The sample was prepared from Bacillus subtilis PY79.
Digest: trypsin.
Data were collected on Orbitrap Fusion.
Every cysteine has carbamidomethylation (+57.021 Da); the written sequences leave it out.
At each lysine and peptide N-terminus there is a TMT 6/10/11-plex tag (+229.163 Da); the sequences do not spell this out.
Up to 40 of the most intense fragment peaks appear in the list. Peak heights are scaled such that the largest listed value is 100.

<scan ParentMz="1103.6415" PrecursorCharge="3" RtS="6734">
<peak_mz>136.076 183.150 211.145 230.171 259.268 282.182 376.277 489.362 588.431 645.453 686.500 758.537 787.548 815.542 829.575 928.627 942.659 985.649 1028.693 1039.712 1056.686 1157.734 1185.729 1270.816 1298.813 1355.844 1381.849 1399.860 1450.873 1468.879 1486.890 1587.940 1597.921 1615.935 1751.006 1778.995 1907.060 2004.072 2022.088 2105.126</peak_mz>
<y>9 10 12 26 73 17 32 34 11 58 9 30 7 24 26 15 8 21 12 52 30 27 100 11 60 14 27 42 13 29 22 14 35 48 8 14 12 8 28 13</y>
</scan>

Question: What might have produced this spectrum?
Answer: VKELGAELTSEYQDTFPLAIGVLK
Conf.: almost certain, 99%

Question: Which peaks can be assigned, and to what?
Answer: 376.277: y1, 489.362: y2, 588.431: y3, 645.453: y4, 758.537: y5, 829.575: y6, 942.659: y7, 1039.712: y8, 686.500: b2, 815.542: b3, 928.627: b4, 985.649: b5, 1056.686: b6, 1185.729: b7, 1298.813: b8, 1399.860: b9, 1486.890: b10, 1615.935: b11, 1778.995: b12, 1907.060: b13, 2022.088: b14, 1381.849: b9-H2O, 1468.879: b10-H2O, 1597.921: b11-H2O, 2004.072: b14-H2O, 2105.126: b15-H2O, 787.548: a3, 1028.693: a6, 1157.734: a7, 1270.816: a8, 1587.940: a11, 1751.006: a12, 183.150: int PL-CO, 211.145: int PL, 282.182: int PLA, 136.076: imm(Y), 230.171: cleaved tag

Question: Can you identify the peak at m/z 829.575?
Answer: Ion: y6. m/z: 829.575. Corresponds to the last 6 residues (AIGVLK), charge 1+.